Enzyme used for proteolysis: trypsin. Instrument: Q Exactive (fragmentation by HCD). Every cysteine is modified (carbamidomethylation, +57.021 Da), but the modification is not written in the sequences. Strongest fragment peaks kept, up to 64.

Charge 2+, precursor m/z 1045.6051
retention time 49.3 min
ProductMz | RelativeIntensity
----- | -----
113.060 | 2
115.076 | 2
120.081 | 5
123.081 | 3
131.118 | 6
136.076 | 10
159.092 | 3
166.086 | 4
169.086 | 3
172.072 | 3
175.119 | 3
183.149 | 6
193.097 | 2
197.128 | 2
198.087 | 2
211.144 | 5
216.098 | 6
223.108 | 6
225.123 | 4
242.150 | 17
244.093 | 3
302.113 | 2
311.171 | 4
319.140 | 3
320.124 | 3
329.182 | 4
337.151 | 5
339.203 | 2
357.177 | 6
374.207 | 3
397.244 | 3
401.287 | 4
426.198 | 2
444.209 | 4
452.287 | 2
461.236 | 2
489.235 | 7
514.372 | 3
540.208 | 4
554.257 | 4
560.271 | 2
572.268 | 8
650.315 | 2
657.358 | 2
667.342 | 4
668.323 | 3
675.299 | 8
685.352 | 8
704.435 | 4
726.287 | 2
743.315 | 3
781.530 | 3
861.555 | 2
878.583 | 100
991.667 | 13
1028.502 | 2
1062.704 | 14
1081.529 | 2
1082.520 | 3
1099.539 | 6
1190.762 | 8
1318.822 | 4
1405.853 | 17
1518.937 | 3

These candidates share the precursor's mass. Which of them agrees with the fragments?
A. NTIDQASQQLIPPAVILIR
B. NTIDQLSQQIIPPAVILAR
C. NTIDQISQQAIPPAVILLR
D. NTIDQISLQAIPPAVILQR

The answer is C. b and y ions matched: 12 for A, 12 for B, 18 for C and 9 for D.

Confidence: 99%
Fragment annotation:
878.583 y8
1405.853 y13
242.150 internal QI
1062.704 y10
991.667 y9
1190.762 y11
685.352 b6
572.268 b5
183.149 internal IP-28
216.098 b2
1099.539 b10
357.177 internal IDQ
211.144 internal IP
554.257 b5-18
667.342 b6-18
311.171 b3-18
1318.822 y12
329.182 b3
444.209 b4
401.287 y3
668.323 b6-17
175.119 y1
244.093 internal DQ
514.372 y4
1082.520 b10-17
781.530 y7
1518.937 y14
861.555 y8-17
657.358 a6
1081.529 b10-18
426.198 b4-18
1028.502 b9
198.087 b2-18